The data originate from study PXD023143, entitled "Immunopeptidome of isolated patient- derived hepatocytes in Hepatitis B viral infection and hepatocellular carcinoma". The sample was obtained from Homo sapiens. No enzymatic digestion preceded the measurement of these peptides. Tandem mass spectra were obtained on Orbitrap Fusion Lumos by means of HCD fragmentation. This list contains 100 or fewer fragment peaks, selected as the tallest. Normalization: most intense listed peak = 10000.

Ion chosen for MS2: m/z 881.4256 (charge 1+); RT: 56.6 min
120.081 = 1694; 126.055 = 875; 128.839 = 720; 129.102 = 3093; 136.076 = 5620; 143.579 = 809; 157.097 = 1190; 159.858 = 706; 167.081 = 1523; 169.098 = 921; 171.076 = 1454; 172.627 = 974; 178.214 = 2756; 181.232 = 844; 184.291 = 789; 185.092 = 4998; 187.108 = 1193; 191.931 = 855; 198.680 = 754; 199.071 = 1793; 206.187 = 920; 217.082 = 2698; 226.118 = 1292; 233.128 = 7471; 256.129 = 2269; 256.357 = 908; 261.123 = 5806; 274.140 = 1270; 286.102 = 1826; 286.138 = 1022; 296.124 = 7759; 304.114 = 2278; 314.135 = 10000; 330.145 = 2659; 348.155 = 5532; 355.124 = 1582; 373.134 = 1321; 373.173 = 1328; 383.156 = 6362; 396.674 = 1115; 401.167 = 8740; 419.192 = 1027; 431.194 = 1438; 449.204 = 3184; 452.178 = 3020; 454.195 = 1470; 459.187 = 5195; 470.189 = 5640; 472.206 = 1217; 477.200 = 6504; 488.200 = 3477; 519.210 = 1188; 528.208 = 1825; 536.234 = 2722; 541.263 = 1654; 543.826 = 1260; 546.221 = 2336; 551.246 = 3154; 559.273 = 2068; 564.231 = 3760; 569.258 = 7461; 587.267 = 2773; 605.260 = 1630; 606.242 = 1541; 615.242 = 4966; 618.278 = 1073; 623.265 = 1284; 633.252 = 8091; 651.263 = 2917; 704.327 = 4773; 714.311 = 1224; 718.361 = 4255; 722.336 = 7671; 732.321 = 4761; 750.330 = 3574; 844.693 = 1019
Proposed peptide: YPSESSVL (99%)
Modifications: none | Elemental formula: C39H60N8O15 | Calculated monoisotopic mass: 880.4178 Da | Mass error: +0.6 ppm | Bonds covered: 7 of 7 | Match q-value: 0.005 | Taxon: Homo sapiens | Stretches of unproven order: none
Interpreted peaks:
136.076 → Y immonium
233.128 → a2+
256.129 → internal SSV-H2O
261.123 → b2+
274.140 → internal SSV
286.102 → internal SES-H2O
296.124 → internal PSE-H2O
304.114 → internal SES
314.135 → internal PSE
348.155 → b3+
401.167 → internal PSES
449.204 → a4+
459.187 → b4-H2O+
477.200 → b4+
488.200 → internal PSESS
536.234 → a5+
546.221 → b5-H2O+
564.231 → b5+
587.267 → internal PSESSV
623.265 → a6+
633.252 → b6-H2O+
651.263 → b6+
718.361 → y7+
722.336 → a7+
732.321 → b7-H2O+
750.330 → b7+